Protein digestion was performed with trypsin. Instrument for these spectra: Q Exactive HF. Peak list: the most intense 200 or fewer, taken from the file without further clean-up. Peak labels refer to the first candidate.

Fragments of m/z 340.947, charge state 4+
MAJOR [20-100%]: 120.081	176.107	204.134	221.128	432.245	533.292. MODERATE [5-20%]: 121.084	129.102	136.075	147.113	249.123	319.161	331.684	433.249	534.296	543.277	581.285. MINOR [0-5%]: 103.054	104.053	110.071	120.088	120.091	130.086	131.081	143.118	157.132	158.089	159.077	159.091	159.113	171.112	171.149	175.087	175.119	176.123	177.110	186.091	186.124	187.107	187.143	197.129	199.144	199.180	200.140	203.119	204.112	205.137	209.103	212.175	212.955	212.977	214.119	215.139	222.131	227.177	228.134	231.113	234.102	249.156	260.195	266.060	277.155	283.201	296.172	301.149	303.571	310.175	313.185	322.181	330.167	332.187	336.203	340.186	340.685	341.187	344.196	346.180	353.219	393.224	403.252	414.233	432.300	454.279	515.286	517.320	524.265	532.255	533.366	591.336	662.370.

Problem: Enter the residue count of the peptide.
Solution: 13 residues long.

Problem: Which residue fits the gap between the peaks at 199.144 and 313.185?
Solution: They sit 114.041 apart, and that matches asparagine (N) (residue mass 114.043).

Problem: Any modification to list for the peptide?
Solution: No, none.

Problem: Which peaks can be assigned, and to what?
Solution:
imm. H: 110.07
y1-H2O: 129.10
y1-NH3: 130.09
y1: 147.11
y3++: 159.11
a2: 171.15
y2-H2O: 186.12
y2-NH3: 187.11
b2: 199.14
y2: 204.13
y2 13C: 205.14
y5++: 296.17
b3: 313.19
y4: 454.28
y5: 591.34
y6: 662.37

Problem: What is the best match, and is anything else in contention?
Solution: VVNLSSVAHHLGK
Match confidence: 99%
Other contenders: none

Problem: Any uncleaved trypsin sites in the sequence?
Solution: Count: 0.